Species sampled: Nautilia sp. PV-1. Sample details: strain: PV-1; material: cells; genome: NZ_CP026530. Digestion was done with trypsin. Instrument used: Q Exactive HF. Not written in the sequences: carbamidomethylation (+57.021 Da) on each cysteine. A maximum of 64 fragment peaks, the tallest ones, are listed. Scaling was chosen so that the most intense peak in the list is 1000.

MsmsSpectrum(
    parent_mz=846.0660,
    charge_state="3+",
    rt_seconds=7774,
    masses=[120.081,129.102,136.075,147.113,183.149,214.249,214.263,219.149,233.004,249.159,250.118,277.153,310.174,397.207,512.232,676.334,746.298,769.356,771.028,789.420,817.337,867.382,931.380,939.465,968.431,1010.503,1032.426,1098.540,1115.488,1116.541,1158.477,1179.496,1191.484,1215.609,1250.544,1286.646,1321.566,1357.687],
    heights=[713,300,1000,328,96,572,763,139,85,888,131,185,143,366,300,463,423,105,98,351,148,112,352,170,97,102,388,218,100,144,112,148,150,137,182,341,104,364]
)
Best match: YIAGVFAHADAVAAFTNASM[+15.9949]N[+0.9840]SYK
Reliability: almost certain
Modifications: oxidation on M20 and deamidation on N21
Elemental formula: C114H166N28O36S
Precursor error: +0.8 ppm
Intensity explained: 71%
Bonds covered: 14 of 23
From protein: Glutamine synthetase (glnA, B9L8G1)
Neutral mass: 2535.176 Da
Labelled peaks: 120.081 (Imm-F), 129.102 (y1-H2O), 136.075 (Imm-Y), 147.113 (y1), 249.159 (a2), 277.153 (b2), 310.174 (y2), 397.207 (y3), 512.232 (y4), 746.298 (y6), 817.337 (y7), 867.382 (y8-CH4SO), 931.380 (y8), 939.465 (b19++), 968.431 (y9-CH4SO), 1032.426 (y9), 1098.540 (b11-H2O), 1115.488 (y10-CH4SO), 1116.541 (b11), 1179.496 (y10), 1215.609 (b12), 1250.544 (y11), 1286.646 (b13), 1321.566 (y12), 1357.687 (b14)